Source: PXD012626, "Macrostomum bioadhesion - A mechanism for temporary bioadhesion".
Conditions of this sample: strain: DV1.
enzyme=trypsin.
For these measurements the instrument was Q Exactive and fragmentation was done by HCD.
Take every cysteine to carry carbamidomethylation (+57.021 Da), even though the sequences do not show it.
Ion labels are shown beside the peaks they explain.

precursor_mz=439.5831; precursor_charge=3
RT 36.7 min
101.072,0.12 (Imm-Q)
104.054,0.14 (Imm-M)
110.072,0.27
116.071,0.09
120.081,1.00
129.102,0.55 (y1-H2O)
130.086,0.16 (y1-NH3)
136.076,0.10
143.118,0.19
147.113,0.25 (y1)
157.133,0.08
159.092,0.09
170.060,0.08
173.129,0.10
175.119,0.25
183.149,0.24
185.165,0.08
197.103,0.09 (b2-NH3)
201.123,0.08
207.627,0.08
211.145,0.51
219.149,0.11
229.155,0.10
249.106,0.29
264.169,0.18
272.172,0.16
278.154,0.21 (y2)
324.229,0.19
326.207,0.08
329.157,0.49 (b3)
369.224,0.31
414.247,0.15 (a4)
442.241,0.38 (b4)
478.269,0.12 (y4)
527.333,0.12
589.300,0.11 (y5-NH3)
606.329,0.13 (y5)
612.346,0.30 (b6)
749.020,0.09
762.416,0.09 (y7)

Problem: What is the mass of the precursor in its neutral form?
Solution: From (m/z − 1.00728) × 3 we get 1315.727 Da.

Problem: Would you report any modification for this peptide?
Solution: No reportable modification.

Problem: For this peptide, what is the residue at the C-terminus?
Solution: It is lysine (K).

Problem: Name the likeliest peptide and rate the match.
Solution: GRDLIGVQSLMK
Conf.: confident
Not ruled out: none close

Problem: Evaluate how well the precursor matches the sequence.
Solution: The m/z calculates to 439.5833, so the error is -0.6 ppm.

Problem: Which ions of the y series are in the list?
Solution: y1, y2, y4, y5 and y7.

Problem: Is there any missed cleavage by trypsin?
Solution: 1 (after R2).

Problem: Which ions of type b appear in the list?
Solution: b3, b4 and b6.